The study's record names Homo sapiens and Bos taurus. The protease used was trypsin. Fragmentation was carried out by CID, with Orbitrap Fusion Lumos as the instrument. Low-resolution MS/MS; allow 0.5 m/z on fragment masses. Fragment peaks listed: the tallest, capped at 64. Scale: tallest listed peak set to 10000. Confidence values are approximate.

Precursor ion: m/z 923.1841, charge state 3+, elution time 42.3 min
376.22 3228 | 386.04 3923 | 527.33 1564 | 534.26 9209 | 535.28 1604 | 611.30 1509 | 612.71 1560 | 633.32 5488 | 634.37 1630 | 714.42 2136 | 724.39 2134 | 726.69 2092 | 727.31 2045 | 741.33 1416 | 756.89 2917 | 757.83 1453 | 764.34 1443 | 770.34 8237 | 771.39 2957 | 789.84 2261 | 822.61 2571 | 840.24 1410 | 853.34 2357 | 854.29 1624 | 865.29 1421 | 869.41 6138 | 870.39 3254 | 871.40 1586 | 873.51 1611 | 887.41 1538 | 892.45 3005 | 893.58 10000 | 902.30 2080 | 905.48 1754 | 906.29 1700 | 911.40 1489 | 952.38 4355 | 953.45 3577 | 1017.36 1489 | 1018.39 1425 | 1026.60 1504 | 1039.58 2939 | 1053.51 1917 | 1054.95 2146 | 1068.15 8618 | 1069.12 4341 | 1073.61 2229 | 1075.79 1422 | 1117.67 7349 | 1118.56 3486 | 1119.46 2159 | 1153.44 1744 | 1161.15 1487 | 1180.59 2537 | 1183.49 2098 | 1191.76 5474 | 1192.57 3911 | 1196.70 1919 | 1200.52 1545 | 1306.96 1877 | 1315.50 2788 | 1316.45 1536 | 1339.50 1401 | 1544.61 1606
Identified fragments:
mz,ion
376.22,y1
386.04,b2
527.33,b8++
534.26,y3
535.28,y3 isotope
611.30,b4
612.71,y10++
633.32,y4
634.37,y4 isotope
724.39,b5
726.69,y12++
770.34,y5
771.39,y5 isotope
853.34,b6
854.29,b6 isotope
865.29,b14++
869.41,y6
870.39,y6 isotope
893.58,b15++
952.38,b7
1039.58,y8
1053.51,b8
1068.15,b18++
1117.67,b19++
1153.44,y9
1161.15,b20++
1183.49,b9-NH3
1191.76,y20++
1196.70,b21++
1200.52,b9
1315.50,b10
1316.45,b10 isotope
1339.50,y11
Best candidate: (tmt)-GVPQIEVTFDIDANGIVHVSAK(tmt)
Assignment confidence: firm
Chemical formula: C119[13C]8H205N29[15N]2O37; Bond coverage: 19 of 21; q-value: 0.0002; Observed mass: 2766.530 Da; Residues whose order the peaks leave open: G1-V2, P3-Q4